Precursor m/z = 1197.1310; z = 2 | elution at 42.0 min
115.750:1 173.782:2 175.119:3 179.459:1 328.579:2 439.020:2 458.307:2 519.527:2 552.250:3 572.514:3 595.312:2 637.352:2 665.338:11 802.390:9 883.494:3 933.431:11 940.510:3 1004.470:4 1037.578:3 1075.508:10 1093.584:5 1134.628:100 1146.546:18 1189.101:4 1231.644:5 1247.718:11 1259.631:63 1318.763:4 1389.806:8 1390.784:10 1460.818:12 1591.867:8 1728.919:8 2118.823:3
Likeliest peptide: AHGNTALHMAAALPPGPAQEAIVR (confidence 0.99)
Elemental formula: C104H169N33O30S; Mass error: +1.7 ppm; Explained intensity: 87%; Cleavages seen: 13 of 23; Source protein: NF-kappa-B inhibitor delta (NFKBID, Q8NI38); Position in protein: 242-265; Taxon: Homo sapiens; Observed mass: 2392.247 Da; Stretches of unproven order: A1-A6, P17-E20, A21-V23
Interpreted peaks:
115.750 1 ?
173.782 2 ?
175.119 3 y1
179.459 1 ?
328.579 2 ?
439.020 2 ?
458.307 2 y4
519.527 2 ?
552.250 3 b6
572.514 3 ?
595.312 2 ?
637.352 2 ?
665.338 11 b7
802.390 9 b8
883.494 3 y8
933.431 11 b9
940.510 3 y9
1004.470 4 b10
1037.578 3 y10
1075.508 10 b11
1093.584 5 ?
1134.628 100 y11
1146.546 18 b12
1189.101 4 ?
1231.644 5 ?
1247.718 11 y12
1259.631 63 b13
1318.763 4 y13
1389.806 8 y14
1390.784 10 ?
1460.818 12 y15
1591.867 8 y16
1728.919 8 y17
2118.823 3 ?

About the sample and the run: Species sampled: Homo sapiens. Enzyme: trypsin. Spectra were acquired by HCD fragmentation.